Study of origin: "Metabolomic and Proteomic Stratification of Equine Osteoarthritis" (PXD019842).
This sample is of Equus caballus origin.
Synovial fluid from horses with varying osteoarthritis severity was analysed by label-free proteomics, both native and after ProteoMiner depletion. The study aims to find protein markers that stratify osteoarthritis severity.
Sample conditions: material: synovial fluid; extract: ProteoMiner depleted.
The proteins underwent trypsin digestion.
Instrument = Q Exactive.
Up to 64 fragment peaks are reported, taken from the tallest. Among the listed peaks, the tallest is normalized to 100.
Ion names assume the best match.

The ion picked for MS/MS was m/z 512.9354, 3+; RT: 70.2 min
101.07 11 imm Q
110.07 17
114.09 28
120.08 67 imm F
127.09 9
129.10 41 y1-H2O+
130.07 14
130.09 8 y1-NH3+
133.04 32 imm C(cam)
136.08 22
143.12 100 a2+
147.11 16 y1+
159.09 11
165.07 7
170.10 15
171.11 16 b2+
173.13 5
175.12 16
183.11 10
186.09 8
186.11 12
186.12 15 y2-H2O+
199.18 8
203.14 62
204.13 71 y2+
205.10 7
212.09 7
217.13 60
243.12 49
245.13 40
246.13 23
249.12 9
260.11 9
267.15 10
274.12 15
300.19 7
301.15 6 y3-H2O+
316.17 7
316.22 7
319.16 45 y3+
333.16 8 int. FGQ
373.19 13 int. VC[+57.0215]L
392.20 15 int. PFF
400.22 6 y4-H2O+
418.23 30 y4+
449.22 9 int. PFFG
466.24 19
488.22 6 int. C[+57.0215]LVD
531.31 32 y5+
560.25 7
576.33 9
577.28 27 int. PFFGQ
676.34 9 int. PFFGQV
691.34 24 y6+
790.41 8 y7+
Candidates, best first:
1. GIPFFGQVC[+57.0215]LVDGK, 99%
Elemental formula: C71H109N17O19S; Intensity explained: 54%; Cleavages seen: 8 of 13; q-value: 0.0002; Protein: Alpha-2-macroglobulin (A2M, F6QAD8); Species: Equus caballus; Residues whose order the peaks leave open: G1-I2, P3-Q7